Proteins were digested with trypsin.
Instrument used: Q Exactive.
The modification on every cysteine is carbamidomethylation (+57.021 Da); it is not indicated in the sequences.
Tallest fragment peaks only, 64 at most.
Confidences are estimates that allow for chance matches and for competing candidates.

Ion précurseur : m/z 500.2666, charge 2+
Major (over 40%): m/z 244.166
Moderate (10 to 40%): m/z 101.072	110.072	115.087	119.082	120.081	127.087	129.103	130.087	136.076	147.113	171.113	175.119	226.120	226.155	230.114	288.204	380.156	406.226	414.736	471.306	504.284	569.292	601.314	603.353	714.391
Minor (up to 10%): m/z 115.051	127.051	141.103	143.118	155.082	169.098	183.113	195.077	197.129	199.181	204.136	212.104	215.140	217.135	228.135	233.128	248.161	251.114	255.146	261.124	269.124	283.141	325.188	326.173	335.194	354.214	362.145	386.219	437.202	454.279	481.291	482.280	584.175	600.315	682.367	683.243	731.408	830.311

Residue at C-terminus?
Lysine, i.e. K.

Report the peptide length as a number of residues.
It contains 10 residues.

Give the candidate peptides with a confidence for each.
GGGPQVPYPK (secure, 99%)

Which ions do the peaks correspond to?
y1 147.113, y2 244.166, y4 504.284, y5 603.353, y6 731.408, y7++ 414.736, b2 115.051, b4 269.124, y1-H2O 129.103, y1-NH3 130.087, y2-H2O 226.155, y6-NH3 714.391, y7-NH3++ 406.226, b4-H2O 251.114, b5-NH3 380.156, internal GGP 212.104, internal GPQ 283.141, internal PQV 325.188, imm Q 101.072, imm Y 136.076